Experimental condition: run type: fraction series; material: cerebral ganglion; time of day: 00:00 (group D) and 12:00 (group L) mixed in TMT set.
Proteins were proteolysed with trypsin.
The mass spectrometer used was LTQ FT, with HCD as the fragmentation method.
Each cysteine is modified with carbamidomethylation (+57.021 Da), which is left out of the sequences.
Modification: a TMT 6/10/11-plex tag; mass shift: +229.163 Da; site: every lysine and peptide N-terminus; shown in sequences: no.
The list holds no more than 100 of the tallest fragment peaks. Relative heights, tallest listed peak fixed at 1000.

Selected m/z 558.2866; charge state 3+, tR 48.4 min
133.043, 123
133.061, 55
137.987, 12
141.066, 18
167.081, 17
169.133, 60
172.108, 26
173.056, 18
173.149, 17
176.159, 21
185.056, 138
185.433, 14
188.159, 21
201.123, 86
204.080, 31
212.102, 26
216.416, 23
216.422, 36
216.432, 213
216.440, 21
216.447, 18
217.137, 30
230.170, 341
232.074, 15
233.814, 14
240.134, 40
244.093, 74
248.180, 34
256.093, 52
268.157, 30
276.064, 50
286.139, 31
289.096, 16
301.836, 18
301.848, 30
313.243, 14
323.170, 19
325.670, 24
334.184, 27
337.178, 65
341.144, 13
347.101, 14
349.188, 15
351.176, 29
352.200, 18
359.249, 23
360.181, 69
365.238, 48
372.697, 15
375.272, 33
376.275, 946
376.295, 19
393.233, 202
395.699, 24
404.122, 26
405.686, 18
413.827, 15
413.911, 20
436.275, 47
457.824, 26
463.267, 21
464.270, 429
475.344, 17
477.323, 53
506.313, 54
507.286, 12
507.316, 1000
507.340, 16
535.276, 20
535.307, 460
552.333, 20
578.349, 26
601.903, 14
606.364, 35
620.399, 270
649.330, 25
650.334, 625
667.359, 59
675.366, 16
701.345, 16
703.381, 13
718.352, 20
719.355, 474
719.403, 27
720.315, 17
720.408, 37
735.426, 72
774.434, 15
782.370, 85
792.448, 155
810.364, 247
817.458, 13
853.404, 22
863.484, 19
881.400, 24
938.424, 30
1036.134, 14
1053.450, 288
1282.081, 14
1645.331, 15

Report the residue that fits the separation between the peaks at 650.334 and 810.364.
A residue mass of 160.031, that of cysteine (C) with carbamidomethylation, matches the observed gap of 160.030.

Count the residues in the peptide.
Residues: 11.

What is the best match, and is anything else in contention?
YAADCAGDLMK
Conf.: secure, 99%

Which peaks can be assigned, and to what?
y1 376.275, y2 507.316, y3 620.399, y4 735.426, y5 792.448, y6 863.484, b1 393.233, b2 464.270, b3 535.307, b4 650.334, b5 810.364, b6 881.400, b7 938.424, b8 1053.450, y1-17 359.249, y5-18 774.434, a1 365.238, a2 436.275, a5 782.370, a6 853.404, int. GD 173.056, int. CA-28 204.080, int. CA 232.074, int. AGD 244.093, int. DC 276.064, int. GDL 286.139, int. CAG 289.096, int. ADC 347.101, int. DCAG 404.122, Imm-C(cam) 133.043, intact tag 230.170

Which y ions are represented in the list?
y1, y2, y3, y4, y5 and y6.